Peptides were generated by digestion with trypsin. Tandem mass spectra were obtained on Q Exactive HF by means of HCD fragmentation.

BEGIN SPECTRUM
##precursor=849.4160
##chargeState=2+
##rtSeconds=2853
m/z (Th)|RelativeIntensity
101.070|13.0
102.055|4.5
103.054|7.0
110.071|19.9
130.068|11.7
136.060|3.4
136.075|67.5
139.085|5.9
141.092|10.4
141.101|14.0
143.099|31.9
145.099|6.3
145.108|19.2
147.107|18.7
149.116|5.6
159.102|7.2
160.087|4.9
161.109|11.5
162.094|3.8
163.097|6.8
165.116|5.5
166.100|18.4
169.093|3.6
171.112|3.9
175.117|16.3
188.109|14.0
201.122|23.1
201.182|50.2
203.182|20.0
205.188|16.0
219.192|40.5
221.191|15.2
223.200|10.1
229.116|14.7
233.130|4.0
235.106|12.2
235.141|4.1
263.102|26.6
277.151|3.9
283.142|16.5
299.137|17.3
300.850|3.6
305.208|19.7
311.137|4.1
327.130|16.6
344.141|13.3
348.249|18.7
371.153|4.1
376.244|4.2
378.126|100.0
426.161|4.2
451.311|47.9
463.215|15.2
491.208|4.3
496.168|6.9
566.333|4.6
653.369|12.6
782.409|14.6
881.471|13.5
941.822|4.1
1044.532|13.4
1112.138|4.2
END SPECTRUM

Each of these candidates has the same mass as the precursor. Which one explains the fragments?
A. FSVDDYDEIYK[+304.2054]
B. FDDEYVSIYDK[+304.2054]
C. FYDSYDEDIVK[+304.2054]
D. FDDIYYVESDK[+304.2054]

(D)

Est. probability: 99%
Peak annotations: {"Imm-E": 102.06, "Imm-Y": 136.08, "a2": 235.11, "b2": 263.10, "cleaved tag": 305.21, "int. DDI": 344.14, "b3": 378.13, "y1": 451.31, "a4": 463.22, "b4": 491.21, "y2": 566.33, "y3": 653.37, "y4": 782.41, "y5": 881.47, "y6": 1044.53}